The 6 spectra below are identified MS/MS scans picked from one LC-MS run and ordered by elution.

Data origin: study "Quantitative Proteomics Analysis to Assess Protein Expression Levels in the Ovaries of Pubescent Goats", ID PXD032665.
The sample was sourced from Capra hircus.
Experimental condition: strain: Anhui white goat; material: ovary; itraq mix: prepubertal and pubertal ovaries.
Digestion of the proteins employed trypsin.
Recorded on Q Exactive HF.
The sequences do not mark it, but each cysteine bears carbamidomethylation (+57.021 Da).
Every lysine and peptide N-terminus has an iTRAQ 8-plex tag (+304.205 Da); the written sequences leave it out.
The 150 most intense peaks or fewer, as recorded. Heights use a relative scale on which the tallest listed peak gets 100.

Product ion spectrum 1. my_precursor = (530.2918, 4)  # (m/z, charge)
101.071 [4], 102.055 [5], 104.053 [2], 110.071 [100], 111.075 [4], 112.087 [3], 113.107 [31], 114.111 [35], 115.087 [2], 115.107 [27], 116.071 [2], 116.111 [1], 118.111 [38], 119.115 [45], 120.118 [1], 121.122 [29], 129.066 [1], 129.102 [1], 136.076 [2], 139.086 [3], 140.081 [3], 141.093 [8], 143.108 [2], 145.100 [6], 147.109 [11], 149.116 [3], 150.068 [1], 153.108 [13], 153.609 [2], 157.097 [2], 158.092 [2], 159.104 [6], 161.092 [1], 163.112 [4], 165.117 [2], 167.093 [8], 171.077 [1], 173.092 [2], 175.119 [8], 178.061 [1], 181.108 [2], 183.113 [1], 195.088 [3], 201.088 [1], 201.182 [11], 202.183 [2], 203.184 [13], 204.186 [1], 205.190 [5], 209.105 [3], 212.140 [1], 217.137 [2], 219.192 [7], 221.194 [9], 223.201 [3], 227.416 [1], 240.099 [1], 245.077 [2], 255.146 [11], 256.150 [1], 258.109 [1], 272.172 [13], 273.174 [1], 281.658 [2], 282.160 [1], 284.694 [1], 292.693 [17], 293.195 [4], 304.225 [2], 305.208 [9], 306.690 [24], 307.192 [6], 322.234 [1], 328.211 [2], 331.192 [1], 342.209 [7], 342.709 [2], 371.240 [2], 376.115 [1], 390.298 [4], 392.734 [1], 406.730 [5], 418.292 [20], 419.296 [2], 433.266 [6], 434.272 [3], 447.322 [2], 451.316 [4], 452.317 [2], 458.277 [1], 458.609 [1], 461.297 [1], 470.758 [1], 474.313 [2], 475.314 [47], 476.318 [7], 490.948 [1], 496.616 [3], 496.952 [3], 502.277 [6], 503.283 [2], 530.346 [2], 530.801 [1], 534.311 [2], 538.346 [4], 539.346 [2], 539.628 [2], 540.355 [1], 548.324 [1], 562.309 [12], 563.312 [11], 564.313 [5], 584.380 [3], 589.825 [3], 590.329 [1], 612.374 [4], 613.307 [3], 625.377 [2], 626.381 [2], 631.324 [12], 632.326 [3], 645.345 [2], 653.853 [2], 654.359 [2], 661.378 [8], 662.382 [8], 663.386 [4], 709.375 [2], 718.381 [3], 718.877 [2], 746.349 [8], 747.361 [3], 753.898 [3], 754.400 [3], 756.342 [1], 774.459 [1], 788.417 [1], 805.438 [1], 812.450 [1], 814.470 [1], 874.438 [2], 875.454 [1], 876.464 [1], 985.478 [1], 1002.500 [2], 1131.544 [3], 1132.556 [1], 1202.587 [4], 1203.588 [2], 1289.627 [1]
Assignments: 175.119 -> y1 | 272.172 -> y2 | 371.240 -> y3 | 502.277 -> y4 | 631.324 -> y5 | 746.349 -> y6 | 589.825 -> y7(2+) | 653.853 -> y8(2+) | 718.381 -> y9(2+) | 753.898 -> y10(2+) | 418.292 -> b1 | 475.314 -> b2 | 612.374 -> b3 | 306.690 -> b3(2+) | 342.209 -> b4(2+) | 812.450 -> b5 | 406.730 -> b5(2+) | 470.758 -> b6(2+) | 458.277 -> b7(3+) | 496.616 -> b8(3+) | 539.628 -> b9(3+) | 158.092 -> y1-NH3 | 255.146 -> y2-NH3 | 613.307 -> y5-H2O | 645.345 -> y8-NH3(2+) | 709.375 -> y9-H2O(2+) | 390.298 -> a1 | 447.322 -> a2 | 584.380 -> a3 | 167.093 -> internal GH-CO | 195.088 -> internal GH | 240.099 -> internal EQ-H2O | 245.077 -> internal DE | 258.109 -> internal EQ | 376.115 -> internal DEM | 101.071 -> imm Q | 102.055 -> imm E | 104.053 -> imm M | 110.071 -> imm H | 112.087 -> imm R-NH3 | 113.107 -> reporter | 114.111 -> reporter | 115.107 -> reporter | 116.111 -> reporter | 118.111 -> reporter | 119.115 -> reporter | 120.118 -> reporter | 121.122 -> reporter | 111.075 -> imm H iso1 | 256.150 -> y2-NH3 iso1 | 273.174 -> y2 iso1 | 307.192 -> b3(2+) iso1 | 342.709 -> b4(2+) iso1 | 419.296 -> b1 iso1 | 458.609 -> b7(3+) iso1 | 476.318 -> b2 iso1 | 496.952 -> b8(3+) iso1 | 503.283 -> y4 iso1 | 590.329 -> y7(2+) iso1 | 632.326 -> y5 iso1 | 654.359 -> y8(2+) iso1 | 718.877 -> y9(2+) iso1 | 754.400 -> y10(2+) iso1
Plausible peptides:
1. LGHAEQKDEMVPR (confidence 99%)
Mods: only the fixed ones; Calculated mass: 2117.1513 Da; Explained intensity: 66%; Backbone bonds with an ion: 12 of 12; Precursor neutral mass: 2117.138 Da

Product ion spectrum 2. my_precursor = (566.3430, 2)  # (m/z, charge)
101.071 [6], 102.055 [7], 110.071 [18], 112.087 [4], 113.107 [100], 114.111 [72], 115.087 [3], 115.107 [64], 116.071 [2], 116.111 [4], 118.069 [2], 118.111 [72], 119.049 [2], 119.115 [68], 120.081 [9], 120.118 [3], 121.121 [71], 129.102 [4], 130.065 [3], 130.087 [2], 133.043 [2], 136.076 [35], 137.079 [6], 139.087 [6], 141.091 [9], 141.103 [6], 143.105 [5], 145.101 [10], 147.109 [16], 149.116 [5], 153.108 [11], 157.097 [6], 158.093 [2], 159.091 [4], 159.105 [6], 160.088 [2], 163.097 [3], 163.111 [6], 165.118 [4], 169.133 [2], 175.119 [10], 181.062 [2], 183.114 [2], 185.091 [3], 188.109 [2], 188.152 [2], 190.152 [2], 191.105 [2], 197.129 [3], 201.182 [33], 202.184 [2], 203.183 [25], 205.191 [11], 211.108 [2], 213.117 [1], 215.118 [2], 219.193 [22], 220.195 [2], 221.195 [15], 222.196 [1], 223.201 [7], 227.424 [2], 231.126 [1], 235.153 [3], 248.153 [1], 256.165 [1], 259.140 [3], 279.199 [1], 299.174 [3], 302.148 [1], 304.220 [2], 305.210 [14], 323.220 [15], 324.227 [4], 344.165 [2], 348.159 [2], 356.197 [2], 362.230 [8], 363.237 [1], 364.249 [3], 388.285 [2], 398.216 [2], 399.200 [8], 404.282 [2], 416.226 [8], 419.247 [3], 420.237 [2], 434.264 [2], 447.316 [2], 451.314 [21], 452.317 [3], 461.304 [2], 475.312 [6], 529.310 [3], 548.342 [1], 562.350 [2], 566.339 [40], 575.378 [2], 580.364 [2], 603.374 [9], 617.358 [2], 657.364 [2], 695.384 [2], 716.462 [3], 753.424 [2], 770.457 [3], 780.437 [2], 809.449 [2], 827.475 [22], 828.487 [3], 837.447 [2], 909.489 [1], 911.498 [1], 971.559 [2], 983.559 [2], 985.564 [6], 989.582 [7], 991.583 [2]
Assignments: 175.119 -> y1 | 416.226 -> y4 | 529.310 -> y5 | 657.364 -> y6 | 770.457 -> y7 | 362.230 -> b1 | 475.312 -> b2 | 603.374 -> b3 | 716.462 -> b4 | 158.093 -> y1-NH3 | 215.118 -> y2-NH3 | 302.148 -> y3-NH3 | 398.216 -> y4-H2O | 399.200 -> y4-NH3 | 753.424 -> y7-NH3 | 447.316 -> a2 | 575.378 -> a3 | 566.339 -> prec(2+) | 101.071 -> imm Q | 112.087 -> imm R-NH3 | 305.210 -> tag ion | 113.107 -> reporter | 114.111 -> reporter | 115.107 -> reporter | 116.111 -> reporter | 118.111 -> reporter | 119.115 -> reporter | 120.118 -> reporter | 121.121 -> reporter
Plausible peptides:
1. GLQLPSGR (confidence 90%)
Mods: only the fixed ones; Calculated mass: 1130.6715 Da; Explained intensity: 55%; Backbone bonds with an ion: 5 of 7; Protein's organism: Capra hircus; Precursor neutral mass: 1130.671 Da

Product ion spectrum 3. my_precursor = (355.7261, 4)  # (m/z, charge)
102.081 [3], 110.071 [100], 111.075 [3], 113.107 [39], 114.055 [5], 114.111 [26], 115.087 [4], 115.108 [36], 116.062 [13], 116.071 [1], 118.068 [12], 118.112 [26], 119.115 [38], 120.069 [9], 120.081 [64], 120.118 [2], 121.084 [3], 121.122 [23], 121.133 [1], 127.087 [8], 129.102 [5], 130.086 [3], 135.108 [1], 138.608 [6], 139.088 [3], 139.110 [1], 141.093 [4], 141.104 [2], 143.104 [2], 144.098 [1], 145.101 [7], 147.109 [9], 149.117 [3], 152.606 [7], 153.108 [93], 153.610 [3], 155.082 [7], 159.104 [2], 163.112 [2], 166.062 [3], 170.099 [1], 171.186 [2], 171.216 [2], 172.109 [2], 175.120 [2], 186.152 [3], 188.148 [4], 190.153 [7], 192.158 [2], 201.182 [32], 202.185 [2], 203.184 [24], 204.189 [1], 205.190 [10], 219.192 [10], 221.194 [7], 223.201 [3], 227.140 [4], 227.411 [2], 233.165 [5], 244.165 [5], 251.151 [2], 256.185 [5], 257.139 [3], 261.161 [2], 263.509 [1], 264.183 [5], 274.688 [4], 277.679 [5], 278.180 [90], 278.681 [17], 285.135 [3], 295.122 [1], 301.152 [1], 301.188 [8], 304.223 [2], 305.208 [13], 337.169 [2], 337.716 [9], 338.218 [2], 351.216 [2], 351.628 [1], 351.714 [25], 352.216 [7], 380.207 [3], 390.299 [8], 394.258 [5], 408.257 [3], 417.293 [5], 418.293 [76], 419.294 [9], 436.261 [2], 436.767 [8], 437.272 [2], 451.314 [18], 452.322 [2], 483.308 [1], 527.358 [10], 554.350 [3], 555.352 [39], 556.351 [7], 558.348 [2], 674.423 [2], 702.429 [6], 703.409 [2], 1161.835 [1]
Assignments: 451.314 -> y1 | 274.688 -> y2(2+) | 418.293 -> b1 | 555.352 -> b2 | 278.180 -> b2(2+) | 702.429 -> b3 | 351.714 -> b3(2+) | 408.257 -> b4(2+) | 436.767 -> b5(2+) | 390.299 -> a1 | 527.358 -> a2 | 674.423 -> a3 | 127.087 -> internal GP-CO | 155.082 -> internal GP | 257.139 -> internal HF-CO | 285.135 -> internal HF | 110.071 -> imm H | 113.107 -> reporter | 114.111 -> reporter | 115.108 -> reporter | 118.112 -> reporter | 119.115 -> reporter | 120.118 -> reporter | 121.122 -> reporter | 111.075 -> imm H iso1 | 278.681 -> b2(2+) iso1 | 352.216 -> b3(2+) iso1 | 419.294 -> b1 iso1 | 437.272 -> b5(2+) iso1 | 556.351 -> b2 iso1
Plausible peptides:
1. IHFIGPK (confidence 98%)
Mods: only the fixed ones; Calculated mass: 1418.8859 Da; Explained intensity: 57%; Backbone bonds with an ion: 6 of 6; Precursor neutral mass: 1418.875 Da

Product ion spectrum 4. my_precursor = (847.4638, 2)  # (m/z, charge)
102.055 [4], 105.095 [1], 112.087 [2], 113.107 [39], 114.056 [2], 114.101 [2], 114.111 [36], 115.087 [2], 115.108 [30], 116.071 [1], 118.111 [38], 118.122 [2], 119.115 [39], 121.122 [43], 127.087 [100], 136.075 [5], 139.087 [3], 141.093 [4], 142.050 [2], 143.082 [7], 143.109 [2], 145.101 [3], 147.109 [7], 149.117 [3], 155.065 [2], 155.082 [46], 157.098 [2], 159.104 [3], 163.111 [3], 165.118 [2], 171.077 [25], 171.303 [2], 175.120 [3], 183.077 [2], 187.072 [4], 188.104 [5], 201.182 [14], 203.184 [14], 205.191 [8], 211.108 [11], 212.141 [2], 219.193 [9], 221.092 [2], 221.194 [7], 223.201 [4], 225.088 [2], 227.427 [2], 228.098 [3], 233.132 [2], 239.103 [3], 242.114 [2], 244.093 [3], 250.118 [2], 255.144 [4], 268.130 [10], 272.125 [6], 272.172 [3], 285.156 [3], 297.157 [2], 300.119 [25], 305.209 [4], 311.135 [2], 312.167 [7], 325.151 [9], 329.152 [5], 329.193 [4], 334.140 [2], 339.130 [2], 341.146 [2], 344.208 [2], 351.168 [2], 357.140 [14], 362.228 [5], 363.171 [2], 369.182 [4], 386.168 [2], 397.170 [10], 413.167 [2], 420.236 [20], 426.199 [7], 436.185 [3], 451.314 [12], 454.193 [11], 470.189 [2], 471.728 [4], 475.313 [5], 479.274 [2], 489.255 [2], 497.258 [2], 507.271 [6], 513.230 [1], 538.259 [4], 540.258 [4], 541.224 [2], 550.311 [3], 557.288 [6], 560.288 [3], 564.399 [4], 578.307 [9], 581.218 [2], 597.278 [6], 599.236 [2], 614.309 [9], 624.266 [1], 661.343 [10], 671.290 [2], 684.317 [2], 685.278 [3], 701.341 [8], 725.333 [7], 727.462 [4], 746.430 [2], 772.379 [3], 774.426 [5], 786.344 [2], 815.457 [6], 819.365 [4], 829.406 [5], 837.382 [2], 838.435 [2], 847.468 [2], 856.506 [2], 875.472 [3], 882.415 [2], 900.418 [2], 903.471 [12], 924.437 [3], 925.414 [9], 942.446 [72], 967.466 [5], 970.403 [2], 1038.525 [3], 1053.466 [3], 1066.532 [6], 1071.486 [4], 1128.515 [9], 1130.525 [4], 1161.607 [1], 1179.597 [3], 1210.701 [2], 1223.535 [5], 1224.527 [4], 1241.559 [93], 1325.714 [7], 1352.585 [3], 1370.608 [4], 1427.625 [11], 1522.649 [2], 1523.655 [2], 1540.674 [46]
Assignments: 451.314 -> y1 | 564.399 -> y2 | 727.462 -> y3 | 856.506 -> y4 | 420.236 -> b1 | 507.271 -> b2 | 578.307 -> b3 | 725.333 -> b4 | 838.435 -> b5 | 967.466 -> b6 | 1130.525 -> b7 | 489.255 -> b2-H2O | 560.288 -> b3-H2O | 661.343 -> b4-CH4SO | 774.426 -> b5-CH4SO | 903.471 -> b6-CH4SO | 1066.532 -> b7-CH4SO | 479.274 -> a2 | 550.311 -> a3 | 847.468 -> prec(2+) | 102.055 -> imm E | 136.075 -> imm Y | 305.209 -> tag ion | 113.107 -> reporter | 114.111 -> reporter | 115.108 -> reporter | 118.111 -> reporter | 118.122 -> reporter | 119.115 -> reporter | 121.122 -> reporter
Plausible peptides:
1. DSAM(ox)LEYLK (confidence 90%)
Mods: oxidation on M4; Calculated mass: 1692.9218 Da; Explained intensity: 30%; Backbone bonds with an ion: 8 of 8; Precursor neutral mass: 1692.913 Da

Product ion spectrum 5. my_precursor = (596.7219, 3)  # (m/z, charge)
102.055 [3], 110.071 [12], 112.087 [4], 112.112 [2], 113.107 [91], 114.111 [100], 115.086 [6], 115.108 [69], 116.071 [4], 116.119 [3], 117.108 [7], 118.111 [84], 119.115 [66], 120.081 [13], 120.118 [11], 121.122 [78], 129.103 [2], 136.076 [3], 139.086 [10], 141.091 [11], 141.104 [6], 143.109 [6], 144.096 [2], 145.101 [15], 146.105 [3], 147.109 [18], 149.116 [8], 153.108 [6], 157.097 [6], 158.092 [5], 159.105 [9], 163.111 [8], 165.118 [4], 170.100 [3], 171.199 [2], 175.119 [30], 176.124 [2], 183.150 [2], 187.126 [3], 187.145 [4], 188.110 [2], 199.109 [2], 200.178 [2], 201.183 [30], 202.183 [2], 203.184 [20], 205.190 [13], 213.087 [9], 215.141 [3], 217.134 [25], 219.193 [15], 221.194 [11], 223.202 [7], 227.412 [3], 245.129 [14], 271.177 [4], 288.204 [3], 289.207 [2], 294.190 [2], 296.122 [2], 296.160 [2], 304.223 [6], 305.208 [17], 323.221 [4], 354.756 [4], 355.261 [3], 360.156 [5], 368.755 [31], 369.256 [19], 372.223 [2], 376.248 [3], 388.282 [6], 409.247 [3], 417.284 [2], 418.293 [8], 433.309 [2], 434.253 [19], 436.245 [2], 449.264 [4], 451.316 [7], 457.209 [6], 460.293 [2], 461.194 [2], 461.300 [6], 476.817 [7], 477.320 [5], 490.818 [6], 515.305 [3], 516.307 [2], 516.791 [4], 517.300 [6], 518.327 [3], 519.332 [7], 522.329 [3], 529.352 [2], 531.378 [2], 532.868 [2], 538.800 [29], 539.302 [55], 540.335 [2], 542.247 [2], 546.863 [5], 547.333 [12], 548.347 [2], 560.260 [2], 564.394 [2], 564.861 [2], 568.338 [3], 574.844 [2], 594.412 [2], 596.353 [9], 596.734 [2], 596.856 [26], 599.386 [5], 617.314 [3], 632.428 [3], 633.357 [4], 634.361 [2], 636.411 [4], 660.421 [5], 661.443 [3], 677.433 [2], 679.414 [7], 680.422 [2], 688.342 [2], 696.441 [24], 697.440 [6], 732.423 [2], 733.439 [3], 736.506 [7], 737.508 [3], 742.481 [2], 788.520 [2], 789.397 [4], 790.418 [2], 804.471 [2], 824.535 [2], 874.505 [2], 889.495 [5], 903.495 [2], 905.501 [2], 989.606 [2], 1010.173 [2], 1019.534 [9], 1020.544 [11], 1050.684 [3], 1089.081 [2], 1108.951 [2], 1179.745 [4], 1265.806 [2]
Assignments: 175.119 -> y1 | 288.204 -> y2 | 599.386 -> y5 | 696.441 -> y6 | 434.253 -> b1 | 547.333 -> b2 | 660.421 -> b3 | 546.863 -> b4(2+) | 158.092 -> y1-NH3 | 271.177 -> y2-NH3 | 679.414 -> y6-NH3 | 742.481 -> b8-NH3(2+) | 632.428 -> a3 | 102.055 -> imm E | 112.087 -> imm R-NH3 | 113.107 -> reporter | 114.111 -> reporter | 115.108 -> reporter | 116.119 -> reporter | 117.108 -> reporter | 118.111 -> reporter | 119.115 -> reporter | 120.118 -> reporter | 121.122 -> reporter | 176.124 -> y1 iso1 | 680.422 -> y6-NH3 iso1 | 697.440 -> y6 iso1
Plausible peptides:
1. ELIKPPTILR (confidence 99%)
Mods: only the fixed ones; Calculated mass: 1787.1494 Da; Explained intensity: 46%; Backbone bonds with an ion: 7 of 9; Precursor neutral mass: 1787.144 Da

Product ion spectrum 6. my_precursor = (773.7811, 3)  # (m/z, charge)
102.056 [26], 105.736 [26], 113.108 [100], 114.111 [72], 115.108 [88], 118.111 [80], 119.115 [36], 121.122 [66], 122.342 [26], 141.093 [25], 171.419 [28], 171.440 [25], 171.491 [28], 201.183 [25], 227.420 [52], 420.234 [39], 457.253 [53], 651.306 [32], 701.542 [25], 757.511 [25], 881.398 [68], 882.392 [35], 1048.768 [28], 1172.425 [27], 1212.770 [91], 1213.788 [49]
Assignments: 457.253 -> y4 | 1212.770 -> y8 | 420.234 -> b1 | 651.306 -> b3 | 881.398 -> b5 | 102.056 -> imm E | 113.108 -> reporter | 114.111 -> reporter | 115.108 -> reporter | 118.111 -> reporter | 119.115 -> reporter | 121.122 -> reporter
Plausible peptides:
1. DACTELLPLIKPQGR (confidence 90%)
Mods: only the fixed ones; Calculated mass: 2318.3242 Da; Explained intensity: 64%; Backbone bonds with an ion: 5 of 14; Precursor neutral mass: 2318.321 Da